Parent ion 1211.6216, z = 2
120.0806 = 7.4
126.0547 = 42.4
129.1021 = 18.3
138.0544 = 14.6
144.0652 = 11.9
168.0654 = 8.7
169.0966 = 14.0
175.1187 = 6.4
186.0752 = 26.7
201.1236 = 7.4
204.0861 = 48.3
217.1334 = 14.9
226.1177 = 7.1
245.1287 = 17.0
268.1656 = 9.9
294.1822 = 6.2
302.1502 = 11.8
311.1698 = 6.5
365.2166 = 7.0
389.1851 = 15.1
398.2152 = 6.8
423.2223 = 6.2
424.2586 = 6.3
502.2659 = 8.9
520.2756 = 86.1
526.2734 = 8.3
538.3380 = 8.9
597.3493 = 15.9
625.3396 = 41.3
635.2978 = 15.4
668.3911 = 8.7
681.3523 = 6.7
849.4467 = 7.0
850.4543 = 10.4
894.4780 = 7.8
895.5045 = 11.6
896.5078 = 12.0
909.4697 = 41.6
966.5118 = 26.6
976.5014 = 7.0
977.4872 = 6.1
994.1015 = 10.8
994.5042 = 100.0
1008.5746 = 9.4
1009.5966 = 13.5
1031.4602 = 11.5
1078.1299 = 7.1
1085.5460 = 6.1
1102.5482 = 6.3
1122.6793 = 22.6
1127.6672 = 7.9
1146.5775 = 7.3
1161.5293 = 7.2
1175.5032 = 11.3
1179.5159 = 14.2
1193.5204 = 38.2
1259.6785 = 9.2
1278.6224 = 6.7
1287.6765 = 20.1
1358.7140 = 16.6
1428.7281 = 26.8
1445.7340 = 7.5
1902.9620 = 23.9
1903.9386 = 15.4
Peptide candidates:
1) GSPRQVPSGQPPVASTQLDPFGSL, probability 90%
PTMs: none; Elemental formula: C106H168N30O35; Error: -0.1 ppm; Intensity explained: 47%; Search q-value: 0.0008; Protein match: Phosphatidylinositol-binding clathrin assembly protein LAP (LOC103516095, A0A1S3DCN5); Position in protein: 585-608; Observed mass: 2421.229 Da
Fragment annotation: 994.5042 b10, 520.2756 y5, 625.3396 b6, 1428.7281 y14, 966.5118 a10, 1902.9620 b19, 1287.6765 b13, 1358.7140 b14, 597.3493 a6, 635.2978 y6, 302.1502 PFG internal, 268.1656 PVA internal, 1259.6785 a13, 502.2659 y5-H2O, 526.2734 b5, 894.4780 b18 2+, 1445.7340 b15, 120.0806 imm. F, 201.1236 y2-H2O, 976.5014 b10-H2O, 365.2166 PPVA internal, 398.2152 b4, 1102.5482 b22 2+, 294.1822 PPV internal, 423.2223 y4, 977.4872 y9

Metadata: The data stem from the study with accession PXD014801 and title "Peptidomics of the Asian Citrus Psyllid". Organism(s): Diaphorina citri. The analysis was done without digesting the sample with a protease. Instrument of acquisition: Orbitrap Fusion Lumos.